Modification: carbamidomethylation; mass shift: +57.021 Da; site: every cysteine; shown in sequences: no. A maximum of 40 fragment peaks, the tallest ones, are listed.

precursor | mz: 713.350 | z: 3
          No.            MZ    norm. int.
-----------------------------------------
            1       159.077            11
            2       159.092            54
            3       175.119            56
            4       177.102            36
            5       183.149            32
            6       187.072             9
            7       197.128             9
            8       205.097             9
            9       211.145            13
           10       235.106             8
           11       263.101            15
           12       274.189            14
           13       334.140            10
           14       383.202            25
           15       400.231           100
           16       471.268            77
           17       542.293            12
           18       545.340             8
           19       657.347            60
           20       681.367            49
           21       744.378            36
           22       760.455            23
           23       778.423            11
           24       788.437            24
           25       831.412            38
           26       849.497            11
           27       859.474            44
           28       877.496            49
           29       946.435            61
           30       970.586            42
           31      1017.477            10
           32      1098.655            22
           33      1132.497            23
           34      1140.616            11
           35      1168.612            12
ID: GFIKVDQAFDADSSWAPQR
Est. probability: 99%
Mods: none; Calculated mass: 2137.0229 Da; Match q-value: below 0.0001; Measured neutral mass: 2137.028 Da; Residues the ladder does not order: G1-F2, I3-V5, D6-Q7, P17-Q18
Ions assigned:
- 159.077: internal DA-CO
- 159.092: immonium W
- 175.119: y1
- 177.102: a2
- 187.072: internal DA
- 205.097: b2
- 235.106: internal FD-CO
- 263.101: internal FD
- 334.140: internal AFD
- 383.202: y3-NH3
- 400.231: y3
- 471.268: y4
- 545.340: b5
- 657.347: y5
- 744.378: y6
- 788.437: b7
- 831.412: y7
- 859.474: b8
- 946.435: y8
- 1017.477: y9
- 1132.497: y10
Likely co-fragmented peptide: RPVVNDPVYGAPIVTSLVNK, charge 3, m/z 713.40; its peaks: b6 681.367, y7 760.455, b7 778.423, b8 877.496, y11 1098.655, b11 1168.612

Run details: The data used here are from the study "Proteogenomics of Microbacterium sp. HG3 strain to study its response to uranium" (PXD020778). Taxonomy: Microbacterium sp. Conditions of this sample: strain: HG3. The digesting enzyme was trypsin. MS used: Q Exactive HF.